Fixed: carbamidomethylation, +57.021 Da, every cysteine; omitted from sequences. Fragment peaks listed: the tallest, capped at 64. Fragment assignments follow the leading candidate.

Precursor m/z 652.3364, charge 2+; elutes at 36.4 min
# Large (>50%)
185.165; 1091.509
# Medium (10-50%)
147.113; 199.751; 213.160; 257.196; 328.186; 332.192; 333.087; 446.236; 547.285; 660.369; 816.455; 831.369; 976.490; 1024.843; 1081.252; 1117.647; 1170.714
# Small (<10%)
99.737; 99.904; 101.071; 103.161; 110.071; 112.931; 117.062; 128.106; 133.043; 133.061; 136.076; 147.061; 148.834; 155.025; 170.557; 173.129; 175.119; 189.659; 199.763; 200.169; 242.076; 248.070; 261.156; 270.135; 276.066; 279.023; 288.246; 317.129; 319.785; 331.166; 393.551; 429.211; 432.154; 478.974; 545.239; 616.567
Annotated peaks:
ion	m/z
imm(C(cam))	133.043
y1	147.113
a2	185.165
b2	213.160
int DC-CO	248.070
y2	261.156
int DC	276.066
int CGV	317.129
b3	328.186
y3	332.192
int DCG	333.087
y4-NH3	429.211
int VDCG	432.154
y4	446.236
b5	545.239
y5	547.285
y6	660.369
y8	816.455
y9	976.490
y10	1091.509
Leading candidate: LVDCGVITNANK
Confidence in the match: 99%
Calculated mass: 1302.6602 Da
Bonds covered: 10 of 11
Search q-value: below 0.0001
Order not shown by the fragments: L1-V2

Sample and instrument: The sample was prepared from Schistosoma mansoni. Recorded for this sample: material: esophageal fragment of adult worm; time: adult, 45 days after mouse infection. The enzyme used for digestion was trypsin. Instrument = Q Exactive HF.